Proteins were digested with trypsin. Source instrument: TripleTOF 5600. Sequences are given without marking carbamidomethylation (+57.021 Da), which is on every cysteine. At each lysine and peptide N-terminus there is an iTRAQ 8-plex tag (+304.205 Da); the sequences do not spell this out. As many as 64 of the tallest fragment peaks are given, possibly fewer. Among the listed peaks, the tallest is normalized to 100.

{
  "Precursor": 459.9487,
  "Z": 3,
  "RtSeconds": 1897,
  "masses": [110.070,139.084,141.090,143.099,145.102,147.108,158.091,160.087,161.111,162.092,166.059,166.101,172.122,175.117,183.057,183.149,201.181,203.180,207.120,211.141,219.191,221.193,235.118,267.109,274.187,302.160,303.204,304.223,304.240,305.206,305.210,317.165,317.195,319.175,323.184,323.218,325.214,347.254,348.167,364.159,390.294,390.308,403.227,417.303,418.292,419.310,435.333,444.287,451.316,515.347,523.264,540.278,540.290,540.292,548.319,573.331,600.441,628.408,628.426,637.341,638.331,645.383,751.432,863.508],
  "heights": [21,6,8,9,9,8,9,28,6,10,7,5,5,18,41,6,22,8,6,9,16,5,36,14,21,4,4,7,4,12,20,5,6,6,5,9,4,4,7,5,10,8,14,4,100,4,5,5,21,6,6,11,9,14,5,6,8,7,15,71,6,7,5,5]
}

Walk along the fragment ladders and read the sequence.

A precursor at m/z 459.9487 with charge 3+ means a neutral mass of 1376.824 Da.

y series from the C-terminal end, starting value H2O + H+ (19.018):
y1 175.117: +156.099 = R
y2 274.187: +99.070 = V
y3 403.227: +129.040 = E
y4 540.290: +137.063 = H
y5 637.341: +97.051 = P
y7 863.508: +226.167 = tentatively L/I + L/I
Gap from the last y ion to MH+: 514.32 = possibly L/I + P, after taking off the terminal +304.21 (order not shown)

The b ions, taken from the N-terminus, build up from a proton (1.007):
b1 418.292: +417.285 = L/I with the terminal +304.21
b2 515.347: +97.055 = P
b3 628.426: +113.079 = L/I

Joining the ladders at b 628.426 and y 637.341: 113.07 = L/I

Matched to LPLLPHEVR, 1376.845 Da calc. These steps cannot tell L from I.

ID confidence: 90%
What each peak is:
110.070	Imm-H
158.091	y1-NH3+
175.117	y1+
183.149	int PL-CO
211.141	int PL
235.118	int PH
267.109	int HE
274.187	y2+
305.210	cleaved tag
319.175	y5++
364.159	int PHE
390.308	a1+
403.227	y3+
418.292	b1+
515.347	b2+
523.264	y4-NH3+
540.290	y4+
600.441	a3+
628.426	b3+
637.341	y5+
863.508	y7+